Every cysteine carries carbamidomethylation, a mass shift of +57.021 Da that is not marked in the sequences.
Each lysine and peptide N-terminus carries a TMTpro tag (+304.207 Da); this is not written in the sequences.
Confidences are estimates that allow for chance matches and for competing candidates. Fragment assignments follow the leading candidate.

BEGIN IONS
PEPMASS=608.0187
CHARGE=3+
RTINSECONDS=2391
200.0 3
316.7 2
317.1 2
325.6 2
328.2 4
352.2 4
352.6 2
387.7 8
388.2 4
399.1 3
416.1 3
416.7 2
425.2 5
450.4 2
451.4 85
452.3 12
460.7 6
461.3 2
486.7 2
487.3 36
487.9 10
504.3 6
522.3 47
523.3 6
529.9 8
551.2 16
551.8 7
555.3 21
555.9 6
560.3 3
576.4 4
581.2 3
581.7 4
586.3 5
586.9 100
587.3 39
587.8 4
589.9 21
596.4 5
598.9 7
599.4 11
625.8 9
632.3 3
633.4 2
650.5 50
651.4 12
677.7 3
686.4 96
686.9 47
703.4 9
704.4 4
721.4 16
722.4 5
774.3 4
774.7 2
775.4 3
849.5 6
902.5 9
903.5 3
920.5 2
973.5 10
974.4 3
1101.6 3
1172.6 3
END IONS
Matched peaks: [(451.4, "y1+ +K"), (522.3, "y2+ +A"), (650.5, "y3+ +Q"), (721.4, "y4+ +A"), (849.5, "y5+ +Q"), (425.2, "y5++"), (920.5, "y6+ +A"), (560.3, "y8++ +AQ"), (703.4, "b4+"), (774.3, "b5+ +A"), (902.5, "b6+ +Q"), (973.5, "b7+ +A"), (487.3, "b7++"), (1101.6, "b8+ +Q"), (551.2, "b8++"), (1172.6, "b9+ +A"), (586.9, "b9++"), (686.4, "b11++ +QA"), (452.3, "y1+ isotope"), (523.3, "y2+ isotope"), (651.4, "y3+ isotope"), (722.4, "y4+ isotope"), (974.4, "b7+ isotope")]
Assignment: AQAQAQAQAQAK, 99%
Formula: C65[13C]14H134N20[15N]4O24
Calculated mass: 1821.0354 Da
Explained intensity: 65%
Backbone bonds with an ion: 8 of 11
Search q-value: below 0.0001

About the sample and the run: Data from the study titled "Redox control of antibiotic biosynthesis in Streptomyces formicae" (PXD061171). The sample derives from Streptomyces formicae. Sample conditions: material: whole-cell biomass; medium: SFM agar; time: 5 days growth. Digestion of the proteins employed trypsin. Instrument: Orbitrap Eclipse; fragmentation: CID. Expect fragment mass errors of up to 0.5 m/z.